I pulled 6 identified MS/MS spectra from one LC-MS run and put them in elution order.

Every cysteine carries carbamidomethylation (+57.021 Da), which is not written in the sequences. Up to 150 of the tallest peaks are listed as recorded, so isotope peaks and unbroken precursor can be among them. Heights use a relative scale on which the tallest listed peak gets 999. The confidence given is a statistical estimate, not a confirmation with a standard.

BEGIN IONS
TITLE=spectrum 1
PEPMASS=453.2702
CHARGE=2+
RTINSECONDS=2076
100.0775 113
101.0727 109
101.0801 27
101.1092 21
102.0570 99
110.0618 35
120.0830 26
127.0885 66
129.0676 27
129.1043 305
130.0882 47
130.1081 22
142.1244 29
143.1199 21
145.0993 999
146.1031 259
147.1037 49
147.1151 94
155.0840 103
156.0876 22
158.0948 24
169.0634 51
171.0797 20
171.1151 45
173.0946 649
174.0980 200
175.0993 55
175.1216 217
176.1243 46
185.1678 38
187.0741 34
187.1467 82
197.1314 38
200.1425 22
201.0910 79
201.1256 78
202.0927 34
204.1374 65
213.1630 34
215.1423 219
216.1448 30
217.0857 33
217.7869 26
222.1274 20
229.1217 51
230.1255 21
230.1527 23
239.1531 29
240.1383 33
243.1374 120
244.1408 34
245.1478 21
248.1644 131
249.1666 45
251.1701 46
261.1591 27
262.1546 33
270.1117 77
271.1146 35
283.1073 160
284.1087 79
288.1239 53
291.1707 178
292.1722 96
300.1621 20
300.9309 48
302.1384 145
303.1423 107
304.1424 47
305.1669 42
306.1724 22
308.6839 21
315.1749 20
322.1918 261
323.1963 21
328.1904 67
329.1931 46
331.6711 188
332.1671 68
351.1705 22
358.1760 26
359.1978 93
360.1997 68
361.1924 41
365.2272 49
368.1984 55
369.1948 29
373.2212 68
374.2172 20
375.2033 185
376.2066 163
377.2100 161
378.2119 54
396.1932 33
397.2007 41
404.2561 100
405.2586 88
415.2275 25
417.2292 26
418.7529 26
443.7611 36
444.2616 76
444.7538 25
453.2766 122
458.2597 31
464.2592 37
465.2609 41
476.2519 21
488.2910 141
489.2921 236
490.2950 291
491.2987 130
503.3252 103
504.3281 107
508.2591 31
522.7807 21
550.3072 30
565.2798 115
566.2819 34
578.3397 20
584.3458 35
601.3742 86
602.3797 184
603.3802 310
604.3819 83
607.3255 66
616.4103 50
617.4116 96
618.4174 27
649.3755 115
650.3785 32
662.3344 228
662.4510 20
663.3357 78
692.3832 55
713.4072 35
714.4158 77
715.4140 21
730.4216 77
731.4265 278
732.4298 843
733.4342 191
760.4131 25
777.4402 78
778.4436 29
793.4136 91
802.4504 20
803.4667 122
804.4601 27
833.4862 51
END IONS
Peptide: KQVIDFR (confidence 0.90)
Formula: C41H68N12O11
Calculated mass: 904.5131 Da
Intensity explained: 12%
Cleavages seen: 5 of 6
Residues whose order the peaks leave open: I4-D5
Assigned peaks: immonium Q 101.0727, a1+ 101.1092, immonium F 120.0830, y1-NH3+ 158.0948, y1+ 175.1216, y1+ M+1 176.1243, b2-H2O+ 239.1531, b2-NH3+ 240.1383, y2-NH3+ 305.1669, y2+ 322.1918, y2+ M+1 323.1963, prec-H2O++ 444.2616, prec-NH3++ 444.7538, y4+ 550.3072, b5+ 584.3458, y5+ 649.3755, y5+ M+1 650.3785, b6-H2O+ 713.4072, b6+ 731.4265, y6-NH3+ 760.4131, y6+ 777.4402, y6+ M+1 778.4436
Another precursor seems to contribute: ATDIVISGK (2+, m/z 452.27): y1+ 147.1151, b2+ 173.0946, y2+ 204.1374, b3+ 288.1239, y3+ 291.1707, y4+ 404.2561, y5+ 503.3252, y6+ 616.4103

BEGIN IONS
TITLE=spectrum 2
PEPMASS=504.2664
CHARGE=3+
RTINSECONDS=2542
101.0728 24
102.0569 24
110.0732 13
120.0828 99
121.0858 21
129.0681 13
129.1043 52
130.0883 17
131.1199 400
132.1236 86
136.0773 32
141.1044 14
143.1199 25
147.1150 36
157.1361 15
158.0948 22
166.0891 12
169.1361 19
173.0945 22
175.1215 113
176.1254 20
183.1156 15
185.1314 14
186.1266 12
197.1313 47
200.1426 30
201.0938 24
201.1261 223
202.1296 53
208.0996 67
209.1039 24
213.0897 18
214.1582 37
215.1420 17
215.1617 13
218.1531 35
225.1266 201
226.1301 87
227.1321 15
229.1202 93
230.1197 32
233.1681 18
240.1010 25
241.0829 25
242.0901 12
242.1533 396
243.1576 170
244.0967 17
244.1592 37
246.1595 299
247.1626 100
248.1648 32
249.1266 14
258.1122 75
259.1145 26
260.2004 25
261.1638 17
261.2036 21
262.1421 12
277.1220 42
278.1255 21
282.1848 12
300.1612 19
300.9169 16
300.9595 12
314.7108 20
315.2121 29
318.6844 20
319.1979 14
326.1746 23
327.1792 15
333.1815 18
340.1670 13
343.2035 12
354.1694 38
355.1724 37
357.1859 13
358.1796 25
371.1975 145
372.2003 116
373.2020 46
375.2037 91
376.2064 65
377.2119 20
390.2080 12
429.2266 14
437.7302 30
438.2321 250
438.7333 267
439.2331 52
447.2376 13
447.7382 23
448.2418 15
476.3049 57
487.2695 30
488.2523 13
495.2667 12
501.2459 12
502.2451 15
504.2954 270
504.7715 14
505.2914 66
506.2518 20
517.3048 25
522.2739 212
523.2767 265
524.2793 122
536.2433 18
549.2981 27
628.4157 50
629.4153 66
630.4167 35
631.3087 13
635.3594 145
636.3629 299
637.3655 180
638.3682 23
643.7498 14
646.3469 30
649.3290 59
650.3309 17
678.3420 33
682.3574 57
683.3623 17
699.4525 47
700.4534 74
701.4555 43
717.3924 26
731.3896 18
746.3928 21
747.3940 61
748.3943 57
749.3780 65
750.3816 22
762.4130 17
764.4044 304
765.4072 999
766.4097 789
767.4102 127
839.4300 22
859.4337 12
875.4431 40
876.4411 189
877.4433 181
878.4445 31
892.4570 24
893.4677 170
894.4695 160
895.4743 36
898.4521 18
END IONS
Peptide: KYEDLLAETETAK (confidence 0.90)
Formula: C66H107N15O25
Calculated mass: 1509.7563 Da
Intensity explained: 10%
Cleavages seen: 7 of 12
Residues whose order the peaks leave open: K1-D4, T9-T11
Assigned peaks: immonium E 102.0569, y1-H2O+ 129.1043, y1-NH3+ 130.0883, immonium Y 136.0773, y1+ 147.1150, y2-H2O+ 200.1426, y2-NH3+ 201.1261, y2-NH3+ M+1 202.1296, y2+ 218.1531, b9-H2O++ 523.2767, b4+ 536.2433, y5+ 549.2981, b5+ 649.3290, b5+ M+1 650.3309, y6+ 678.3420, y7+ 749.3780, y7+ M+1 750.3816, b6+ 762.4130
Another precursor seems to contribute: IQEIFEAR (2+, m/z 503.28): y1+ 175.1215, b2+ 242.1533, y2+ 246.1595, b3+ 371.1975, y3+ 375.2037, y4+ 522.2739, y5+ 635.3594, y6+ 764.4044

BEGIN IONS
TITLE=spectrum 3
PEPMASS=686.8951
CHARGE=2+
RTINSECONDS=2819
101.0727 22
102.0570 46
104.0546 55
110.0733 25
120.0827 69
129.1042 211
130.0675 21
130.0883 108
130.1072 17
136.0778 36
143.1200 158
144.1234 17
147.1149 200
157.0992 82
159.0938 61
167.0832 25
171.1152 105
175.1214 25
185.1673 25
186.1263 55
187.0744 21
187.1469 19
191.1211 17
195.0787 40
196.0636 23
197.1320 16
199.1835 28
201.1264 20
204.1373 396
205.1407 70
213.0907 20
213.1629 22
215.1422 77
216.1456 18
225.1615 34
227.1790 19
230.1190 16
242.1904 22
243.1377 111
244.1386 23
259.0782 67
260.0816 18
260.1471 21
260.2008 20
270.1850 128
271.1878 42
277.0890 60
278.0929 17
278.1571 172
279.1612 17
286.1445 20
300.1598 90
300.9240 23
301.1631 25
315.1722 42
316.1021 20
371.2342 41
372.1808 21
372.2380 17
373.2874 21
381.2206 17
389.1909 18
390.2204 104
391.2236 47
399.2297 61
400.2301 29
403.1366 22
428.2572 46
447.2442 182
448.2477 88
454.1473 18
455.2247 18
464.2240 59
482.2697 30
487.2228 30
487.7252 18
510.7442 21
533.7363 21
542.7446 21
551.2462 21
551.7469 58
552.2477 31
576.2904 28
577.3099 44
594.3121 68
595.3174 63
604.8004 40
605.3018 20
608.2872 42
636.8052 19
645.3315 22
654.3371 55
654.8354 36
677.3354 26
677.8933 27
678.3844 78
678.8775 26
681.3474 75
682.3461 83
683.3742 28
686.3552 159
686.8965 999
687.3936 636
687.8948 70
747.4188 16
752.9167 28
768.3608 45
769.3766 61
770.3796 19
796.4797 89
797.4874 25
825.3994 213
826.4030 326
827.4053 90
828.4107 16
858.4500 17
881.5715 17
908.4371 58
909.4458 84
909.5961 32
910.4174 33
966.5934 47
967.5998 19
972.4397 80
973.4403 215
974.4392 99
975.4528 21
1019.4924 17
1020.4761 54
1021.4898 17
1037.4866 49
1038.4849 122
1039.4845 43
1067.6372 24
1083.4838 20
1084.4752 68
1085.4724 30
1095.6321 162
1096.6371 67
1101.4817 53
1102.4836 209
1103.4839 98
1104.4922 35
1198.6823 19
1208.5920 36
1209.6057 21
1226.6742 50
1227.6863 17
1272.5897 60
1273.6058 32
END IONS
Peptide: RLINEGILGEMK (confidence 0.90)
Formula: C59H105N17O18S
Calculated mass: 1371.7544 Da
Intensity explained: 34%
Cleavages seen: 6 of 11
Residues whose order the peaks leave open: R1-E5, G6-I7
Assigned peaks: immonium E 102.0570, immonium M 104.0546, y1-H2O+ 129.1042, y1-NH3+ 130.0883, y1-H2O+ M+1 130.1072, y1+ 147.1149, y2-H2O+ 260.1471, y2+ 278.1571, y2+ M+1 279.1612, y3-H2O+ 389.1909, y4+ 464.2240, y5+ 577.3099, prec-H2O++ 677.8933, prec-NH3++ 678.3844, prec++ 686.8965, prec++ M+1 687.3936, prec++ M+2 687.8948, y7+ 747.4188, b7+ 796.4797, b7+ M+1 797.4874, y8-H2O+ 858.4500, b9+ 966.5934, b9+ M+1 967.5998, a10+ 1067.6372, b10+ 1095.6321, b10+ M+1 1096.6371, a11+ 1198.6823, b11+ 1226.6742, b11+ M+1 1227.6863
Another precursor seems to contribute: VGIEM[Oxidation]GSSFGWGK (2+, m/z 685.84): b2+ 157.0992, y2+ 204.1373, b3+ 270.1850, y3+ 390.2204, b4+ 399.2297, y4+ 447.2442, y5+ 594.3121, y6+ 681.3474, y8+ 825.3994, y9+ 972.4397, y10+ 1101.4817

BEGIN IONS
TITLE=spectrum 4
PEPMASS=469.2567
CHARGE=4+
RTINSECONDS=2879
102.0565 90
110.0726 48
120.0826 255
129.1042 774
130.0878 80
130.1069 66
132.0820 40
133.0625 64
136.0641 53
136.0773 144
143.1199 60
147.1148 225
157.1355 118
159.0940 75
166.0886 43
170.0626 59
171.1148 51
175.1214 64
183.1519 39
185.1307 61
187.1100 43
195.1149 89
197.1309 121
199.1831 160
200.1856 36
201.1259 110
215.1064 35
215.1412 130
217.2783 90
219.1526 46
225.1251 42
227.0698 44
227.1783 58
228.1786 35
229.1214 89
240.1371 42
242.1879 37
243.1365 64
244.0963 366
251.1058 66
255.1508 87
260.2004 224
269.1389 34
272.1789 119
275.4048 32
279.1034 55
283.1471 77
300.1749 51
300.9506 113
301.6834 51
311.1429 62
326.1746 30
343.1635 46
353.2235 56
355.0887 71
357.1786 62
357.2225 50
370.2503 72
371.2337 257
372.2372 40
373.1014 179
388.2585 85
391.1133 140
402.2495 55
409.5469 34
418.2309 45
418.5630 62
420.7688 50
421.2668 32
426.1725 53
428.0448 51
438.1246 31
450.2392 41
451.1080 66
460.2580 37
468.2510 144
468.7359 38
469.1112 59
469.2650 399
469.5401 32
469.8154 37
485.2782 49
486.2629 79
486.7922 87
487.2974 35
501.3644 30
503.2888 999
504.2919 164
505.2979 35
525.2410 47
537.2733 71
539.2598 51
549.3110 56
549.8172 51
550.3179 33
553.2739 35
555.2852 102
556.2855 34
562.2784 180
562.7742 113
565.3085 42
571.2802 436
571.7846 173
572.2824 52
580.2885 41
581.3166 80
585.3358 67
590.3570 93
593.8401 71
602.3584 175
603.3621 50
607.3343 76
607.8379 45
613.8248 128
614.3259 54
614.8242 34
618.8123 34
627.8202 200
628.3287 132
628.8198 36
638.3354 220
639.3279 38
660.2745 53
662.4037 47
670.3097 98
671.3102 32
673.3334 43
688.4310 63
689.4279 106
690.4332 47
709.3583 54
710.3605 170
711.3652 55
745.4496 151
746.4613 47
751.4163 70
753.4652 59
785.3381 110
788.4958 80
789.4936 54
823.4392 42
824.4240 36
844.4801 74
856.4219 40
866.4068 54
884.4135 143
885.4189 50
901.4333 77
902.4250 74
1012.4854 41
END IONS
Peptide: ELKDSDDVKEIVDQIK (confidence 0.99)
Formula: C80H136N20O31
Calculated mass: 1872.9680 Da
Intensity explained: 42%
Cleavages seen: 12 of 15
Residues whose order the peaks leave open: E1-L2, S5-D6, D7-V8
Assigned peaks: a1+ 102.0565, y1-H2O+ 129.1042, y1-NH3+ 130.0878, y1-H2O+ M+1 130.1069, y1+ 147.1148, a2+ 215.1412, b2-H2O+ 225.1251, y2-H2O+ 242.1879, b2+ 243.1365, y2+ 260.2004, y5++ 301.6834, internal-VDQ 343.1635, b3-H2O+ 353.2235, internal-DQI 357.1786, y3-H2O+ 370.2503, b3+ 371.2337, b3+ M+1 372.2372, y3+ 388.2585, y4-H2O+ 485.2782, b4+ 486.2629, y8++ 486.7922, y8++ M+1 487.2974, y4+ 503.2888, y4+ M+1 504.2919, y4+ M+2 505.2979, b5-H2O+ 555.2852, b5-H2O+ M+1 556.2855, b10-H2O++ 571.2802, b10-H2O++ M+1 571.7846, b10-H2O++ M+2 572.2824, b10++ 580.2885, y5-NH3+ 585.3358, y10++ 593.8401, y5+ 602.3584, y5+ M+1 603.3621, b11-H2O++ 627.8202, b6-H2O+ 670.3097, b6-H2O+ M+1 671.3102, b7-H2O+ 785.3381, y7+ 844.4801, b8-H2O+ 884.4135, b8-H2O+ M+1 885.4189, b8+ 902.4250

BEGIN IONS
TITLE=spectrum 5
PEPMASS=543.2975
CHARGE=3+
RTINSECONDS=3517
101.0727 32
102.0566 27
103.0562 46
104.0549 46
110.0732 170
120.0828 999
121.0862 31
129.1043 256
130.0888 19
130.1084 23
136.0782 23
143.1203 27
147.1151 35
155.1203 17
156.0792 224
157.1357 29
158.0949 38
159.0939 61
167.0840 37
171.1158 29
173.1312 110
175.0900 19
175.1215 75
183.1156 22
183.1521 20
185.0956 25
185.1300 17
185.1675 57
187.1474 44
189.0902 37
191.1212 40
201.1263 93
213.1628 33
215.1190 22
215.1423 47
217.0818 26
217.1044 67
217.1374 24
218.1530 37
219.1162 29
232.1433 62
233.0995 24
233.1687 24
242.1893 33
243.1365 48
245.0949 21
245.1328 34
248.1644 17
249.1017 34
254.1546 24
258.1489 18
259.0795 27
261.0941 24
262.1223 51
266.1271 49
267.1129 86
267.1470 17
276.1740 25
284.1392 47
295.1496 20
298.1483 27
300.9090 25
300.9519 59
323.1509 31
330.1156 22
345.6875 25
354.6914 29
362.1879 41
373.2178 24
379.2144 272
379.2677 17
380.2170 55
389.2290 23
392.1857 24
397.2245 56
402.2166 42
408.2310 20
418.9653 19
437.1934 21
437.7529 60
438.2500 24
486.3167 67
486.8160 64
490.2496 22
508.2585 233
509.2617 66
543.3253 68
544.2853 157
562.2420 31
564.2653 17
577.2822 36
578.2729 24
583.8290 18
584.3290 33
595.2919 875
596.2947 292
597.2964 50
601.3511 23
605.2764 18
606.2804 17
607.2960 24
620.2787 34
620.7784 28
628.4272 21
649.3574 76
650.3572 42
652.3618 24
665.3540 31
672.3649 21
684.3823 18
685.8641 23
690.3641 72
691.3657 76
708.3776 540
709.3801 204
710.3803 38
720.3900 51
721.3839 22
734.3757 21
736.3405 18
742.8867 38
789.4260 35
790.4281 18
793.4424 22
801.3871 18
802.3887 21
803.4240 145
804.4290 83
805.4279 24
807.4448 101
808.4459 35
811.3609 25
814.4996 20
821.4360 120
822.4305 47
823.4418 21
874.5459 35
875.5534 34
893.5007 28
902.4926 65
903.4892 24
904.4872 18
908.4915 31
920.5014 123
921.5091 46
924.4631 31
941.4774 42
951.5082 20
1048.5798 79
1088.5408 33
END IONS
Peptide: IKEMFATVLSEFGR (confidence 0.98)
Formula: C74H118N18O21S
Calculated mass: 1626.8440 Da
Intensity explained: 59%
Cleavages seen: 9 of 13
Residues whose order the peaks leave open: I1-K2, E3-A6
Assigned peaks: immonium E 102.0566, immonium M 104.0549, immonium F 120.0828, immonium F M+1 121.0862, y1-NH3+ 158.0949, internal-TV-CO 173.1312, y1+ 175.1215, internal-TV-H2O 183.1156, internal-VL-CO 185.1675, internal-FA-CO 191.1212, internal-TV 201.1263, internal-VL 213.1628, y2-NH3+ 215.1190, internal-FA 219.1162, y2+ 232.1433, internal-EM-CO 233.0995, b2+ 242.1893, internal-KE 258.1489, internal-EM 261.0941, y5++ 298.1483, y6-H2O++ 345.6875, y6++ 354.6914, y3-NH3+ 362.1879, y3+ 379.2144, y3+ M+1 380.2170, b7-H2O++ 402.2166, y4-H2O+ 490.2496, y4+ 508.2585, y4+ M+1 509.2617, y5-H2O+ 577.2822, y5+ 595.2919, y5+ M+1 596.2947, y5+ M+2 597.2964, y6-H2O+ 690.3641, y6+ 708.3776, y6+ M+1 709.3801, y6+ M+2 710.3803, b6+ 720.3900, y7-H2O+ 789.4260, y7-H2O+ M+1 790.4281, a7+ 793.4424, b7-H2O+ 803.4240, b7-H2O+ M+1 804.4290, b7-H2O+ M+2 805.4279, y7+ 807.4448, y7+ M+1 808.4459, b7+ 821.4360, b8-H2O+ 902.4926, b8-H2O+ M+1 903.4892, b8-H2O+ M+2 904.4872, y8+ 908.4915, b8+ 920.5014, b8+ M+1 921.5091

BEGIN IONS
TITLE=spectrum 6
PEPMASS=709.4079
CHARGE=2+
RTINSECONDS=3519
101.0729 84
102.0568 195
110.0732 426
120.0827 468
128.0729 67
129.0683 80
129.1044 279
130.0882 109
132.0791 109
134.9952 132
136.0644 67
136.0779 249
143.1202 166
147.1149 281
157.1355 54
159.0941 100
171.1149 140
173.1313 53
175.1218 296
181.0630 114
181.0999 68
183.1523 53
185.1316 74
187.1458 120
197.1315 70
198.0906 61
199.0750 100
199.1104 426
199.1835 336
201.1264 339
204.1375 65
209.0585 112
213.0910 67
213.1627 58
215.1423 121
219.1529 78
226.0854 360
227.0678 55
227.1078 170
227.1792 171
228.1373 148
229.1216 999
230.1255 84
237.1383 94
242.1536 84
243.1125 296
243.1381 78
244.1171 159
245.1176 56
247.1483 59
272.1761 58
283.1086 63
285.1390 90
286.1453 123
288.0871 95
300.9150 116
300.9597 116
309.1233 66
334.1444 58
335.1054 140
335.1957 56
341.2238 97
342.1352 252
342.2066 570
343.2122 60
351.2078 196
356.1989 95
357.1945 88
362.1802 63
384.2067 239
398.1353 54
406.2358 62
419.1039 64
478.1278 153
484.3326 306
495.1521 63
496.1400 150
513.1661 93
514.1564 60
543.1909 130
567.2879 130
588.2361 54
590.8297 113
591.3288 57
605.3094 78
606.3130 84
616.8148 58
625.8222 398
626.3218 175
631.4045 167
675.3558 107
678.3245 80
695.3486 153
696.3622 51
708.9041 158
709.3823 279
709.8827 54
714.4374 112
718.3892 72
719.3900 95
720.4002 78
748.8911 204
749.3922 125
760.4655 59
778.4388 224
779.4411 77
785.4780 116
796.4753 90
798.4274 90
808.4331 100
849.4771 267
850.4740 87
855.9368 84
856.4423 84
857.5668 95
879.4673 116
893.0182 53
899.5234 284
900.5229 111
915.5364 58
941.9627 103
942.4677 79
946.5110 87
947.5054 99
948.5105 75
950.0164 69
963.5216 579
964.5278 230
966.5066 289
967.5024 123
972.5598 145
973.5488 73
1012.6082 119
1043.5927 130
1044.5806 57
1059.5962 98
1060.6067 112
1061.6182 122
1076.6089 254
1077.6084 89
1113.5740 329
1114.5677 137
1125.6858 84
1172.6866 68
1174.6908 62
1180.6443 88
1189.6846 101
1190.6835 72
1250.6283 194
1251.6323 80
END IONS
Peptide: VELLNAM[Oxidation]FPLVR (confidence 0.99)
Formula: C65H108N16O17S
Calculated mass: 1416.7799 Da
Intensity explained: 30%
Cleavages seen: 8 of 11
Residues whose order the peaks leave open: V1-E2, P9-V11
Assigned peaks: immonium E 102.0568, immonium F 120.0827, y1+ 175.1218, a2+ 201.1264, b2+ 229.1216, b2+ M+1 230.1255, internal-LLN 341.2238, b3+ 342.2066, b3+ M+1 343.2122, y4+ 484.3326, y5+ 631.4045, y6-CH4SO+ 714.4374, y6+ 778.4388, y6+ M+1 779.4411, y7-CH4SO+ 785.4780, y7+ 849.4771, y7+ M+1 850.4740, y8-CH4SO+ 899.5234, y8-CH4SO+ M+1 900.5229, y8+ 963.5216, y8+ M+1 964.5278, y9-CH4SO+ 1012.6082, y9+ 1076.6089, y9+ M+1 1077.6084, y10+ 1189.6846, y10+ M+1 1190.6835
Another precursor seems to contribute: ENGDDVFVHFSAIQSEGFK (3+, m/z 709.34): y1+ 147.1149, y3+ 351.2078, y5+ 567.2879, y6+ 695.3486, y7+ 808.4331, y8+ 879.4673, y9+ 966.5066, y10+ 1113.5740, y11+ 1250.6283

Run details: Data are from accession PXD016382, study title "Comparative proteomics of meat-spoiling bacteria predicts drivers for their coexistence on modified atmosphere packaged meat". Sample details: material: bacterial cells; medium: meat simulation medium; time: exponential growth phase. enzyme=trypsin. Acquisition details: instrument Q Exactive HF-X, fragmentation HCD.